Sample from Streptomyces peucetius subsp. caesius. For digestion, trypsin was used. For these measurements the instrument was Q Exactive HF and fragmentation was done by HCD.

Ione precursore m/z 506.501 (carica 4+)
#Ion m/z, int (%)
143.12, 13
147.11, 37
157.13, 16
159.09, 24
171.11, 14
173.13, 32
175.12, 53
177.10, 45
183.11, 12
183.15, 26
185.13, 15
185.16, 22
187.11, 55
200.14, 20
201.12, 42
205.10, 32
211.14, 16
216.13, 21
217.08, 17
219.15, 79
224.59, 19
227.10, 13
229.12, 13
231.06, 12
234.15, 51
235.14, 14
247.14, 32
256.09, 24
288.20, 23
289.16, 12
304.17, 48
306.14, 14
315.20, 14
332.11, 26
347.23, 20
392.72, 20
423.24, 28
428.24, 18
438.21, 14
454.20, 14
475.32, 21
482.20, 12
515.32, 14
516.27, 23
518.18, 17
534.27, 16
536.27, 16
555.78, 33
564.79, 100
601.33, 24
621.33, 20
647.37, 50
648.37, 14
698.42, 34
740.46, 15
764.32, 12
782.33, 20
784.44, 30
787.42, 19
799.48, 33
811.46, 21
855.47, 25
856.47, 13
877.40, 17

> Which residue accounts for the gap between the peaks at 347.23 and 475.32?
The peaks are 128.09 apart, matching lysine (K) with residue mass 128.09.

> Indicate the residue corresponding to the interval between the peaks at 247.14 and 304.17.
That is a gap of 57.03, so it matches glycine (G) (residue mass 57.02).

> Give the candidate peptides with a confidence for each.
VFGFTDDLGSEAHGDKLSK (99%)

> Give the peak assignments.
{"y11++": 564.79, "a2": 219.15, "y2": 234.15, "y6": 647.37, "b3": 304.17, "FG-CO internal": 177.10, "LS internal": 201.12, "y1": 147.11, "y11-H2O++": 555.78, "FG internal": 205.10, "LS-CO internal": 173.13, "b2": 247.14, "y7": 784.44, "TDD internal": 332.11, "y8": 855.47, "y2-H2O": 216.13, "y4": 475.32, "y3": 347.23, "y7++": 392.72, "y12++": 621.33, "b7": 782.33, "y8++": 428.24, "TD internal": 217.08, "b8-H2O": 877.40, "y10++": 536.27, "b5-H2O": 534.27, "LG internal": 171.11, "HGDK internal": 438.21, "GFT internal": 306.14, "LG-CO internal": 143.12, "DL internal": 229.12, "b7-H2O": 764.32, "DD internal": 231.06, "LS-H2O internal": 183.11}

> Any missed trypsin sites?
1 in total, after K16.